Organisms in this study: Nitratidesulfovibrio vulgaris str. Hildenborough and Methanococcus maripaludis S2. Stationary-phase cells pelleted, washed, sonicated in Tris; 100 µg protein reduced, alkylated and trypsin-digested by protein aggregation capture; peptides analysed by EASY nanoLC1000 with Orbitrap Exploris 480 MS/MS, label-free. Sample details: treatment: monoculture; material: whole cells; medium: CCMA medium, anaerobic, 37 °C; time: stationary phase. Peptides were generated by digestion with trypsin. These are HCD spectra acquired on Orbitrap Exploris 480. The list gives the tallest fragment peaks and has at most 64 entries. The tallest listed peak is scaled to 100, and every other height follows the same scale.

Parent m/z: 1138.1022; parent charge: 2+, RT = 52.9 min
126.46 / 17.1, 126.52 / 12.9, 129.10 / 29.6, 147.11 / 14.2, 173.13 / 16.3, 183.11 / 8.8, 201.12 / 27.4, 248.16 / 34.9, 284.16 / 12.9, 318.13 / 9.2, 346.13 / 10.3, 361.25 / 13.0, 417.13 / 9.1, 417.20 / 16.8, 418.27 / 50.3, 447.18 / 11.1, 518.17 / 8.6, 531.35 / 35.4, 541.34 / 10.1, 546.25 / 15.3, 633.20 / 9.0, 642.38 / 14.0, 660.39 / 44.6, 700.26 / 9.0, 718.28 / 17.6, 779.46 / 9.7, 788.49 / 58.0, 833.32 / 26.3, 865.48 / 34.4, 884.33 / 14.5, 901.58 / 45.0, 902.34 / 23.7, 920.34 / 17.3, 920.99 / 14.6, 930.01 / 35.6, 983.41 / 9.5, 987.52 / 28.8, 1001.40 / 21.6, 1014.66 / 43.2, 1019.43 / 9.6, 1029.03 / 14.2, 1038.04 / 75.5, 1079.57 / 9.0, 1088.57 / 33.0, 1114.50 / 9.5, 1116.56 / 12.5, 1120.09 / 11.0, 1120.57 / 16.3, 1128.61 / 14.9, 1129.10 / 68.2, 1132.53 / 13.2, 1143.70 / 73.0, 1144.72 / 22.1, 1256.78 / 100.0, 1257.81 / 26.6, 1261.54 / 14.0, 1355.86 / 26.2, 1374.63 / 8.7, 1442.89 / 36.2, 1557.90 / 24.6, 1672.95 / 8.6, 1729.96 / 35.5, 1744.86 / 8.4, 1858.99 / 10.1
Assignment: VTTDEGDDSVIELLKELGLTK
Estimated confidence: 99%
Elemental formula: C98H167N23O38; Calculated mass: 2274.1842 Da; Mass error: +2.5 ppm; Bond coverage: 20 of 20; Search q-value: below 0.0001; Protein match: DNA-directed RNA polymerase (rpoB2, Q6LXJ0); Neutral mass: 2274.190 Da; Residues the ladder does not order: none
Identified fragments: 147.11 (y1+), 248.16 (y2+), 361.25 (y3+), 418.27 (y4+), 531.35 (y5+), 660.39 (y6+), 788.49 (y7+), 901.58 (y8+), 1014.66 (y9+), 1143.70 (y10+), 1256.78 (y11+), 1355.86 (y12+), 1442.89 (y13+), 1557.90 (y14+), 779.46 (y14++), 1672.95 (y15+), 1729.96 (y16+), 865.48 (y16++), 1858.99 (y17+), 930.01 (y17++), 987.52 (y18++), 1038.04 (y19++), 1088.57 (y20++), 201.12 (b2+), 417.20 (b4+), 546.25 (b5+), 718.28 (b7+), 833.32 (b8+), 920.34 (b9+), 1019.43 (b10+), 1261.54 (b12+), 1374.63 (b13+), 1744.86 (b16+), 129.10 (y1-H2O+), 642.38 (y6-H2O+), 920.99 (y17-H2O++), 1029.03 (y19-H2O++), 1079.57 (y20-H2O++), 183.11 (b2-H2O+), 284.16 (b3-H2O+), 902.34 (b9-H2O+), 1001.40 (b10-H2O+), 1114.50 (b11-H2O+), 173.13 (a2+), 1129.10 (prec-H2O++), 318.13 (int. TTD), 346.13 (int. TDE), 417.13 (int. DEGD), 447.18 (int. TTDE)